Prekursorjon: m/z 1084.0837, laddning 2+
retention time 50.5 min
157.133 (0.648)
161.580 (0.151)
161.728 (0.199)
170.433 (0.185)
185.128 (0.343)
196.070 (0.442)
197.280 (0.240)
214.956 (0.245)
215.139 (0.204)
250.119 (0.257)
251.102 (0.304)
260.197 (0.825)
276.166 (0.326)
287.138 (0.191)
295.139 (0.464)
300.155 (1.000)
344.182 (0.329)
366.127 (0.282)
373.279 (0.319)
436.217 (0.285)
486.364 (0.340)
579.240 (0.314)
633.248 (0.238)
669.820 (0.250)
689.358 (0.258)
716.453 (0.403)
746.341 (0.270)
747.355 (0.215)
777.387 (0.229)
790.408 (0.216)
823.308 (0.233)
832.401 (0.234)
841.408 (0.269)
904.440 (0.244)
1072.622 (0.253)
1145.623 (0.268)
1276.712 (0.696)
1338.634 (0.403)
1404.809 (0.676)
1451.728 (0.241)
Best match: AIDYSNVKGFNEITELILK, 99%
Molecular formula: C99H159N23O31; Monoisotopic mass: 2166.1572 Da; Precursor error: -2.0 ppm; Explained intensity: 60%; Backbone bonds with an ion: 10 of 18; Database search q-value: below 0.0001; From protein: Ankyrin (Fjoh_0898, A5FLJ0); Protein positions: 370-388; Protein's organism: Flavobacterium johnsoniae; Measured neutral mass: 2166.153 Da
Ion assignments:
157.13	a2
185.13	b2
215.14	int. IT
251.10	int. YS
260.20	y2
300.16	b3
344.18	int. EIT
366.13	int. DYS
373.28	y3
486.36	y4
669.82	b12 2+
716.45	y6
746.34	b7-NH3
832.40	b15-H2O 2+
841.41	b15 2+
1072.62	y9
1276.71	y11
1338.63	b12
1404.81	y12

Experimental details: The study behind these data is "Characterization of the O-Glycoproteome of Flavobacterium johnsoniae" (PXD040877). Organism(s): Flavobacterium johnsoniae UW101. The digestion used trypsin. The measurements were made on Orbitrap Fusion Lumos.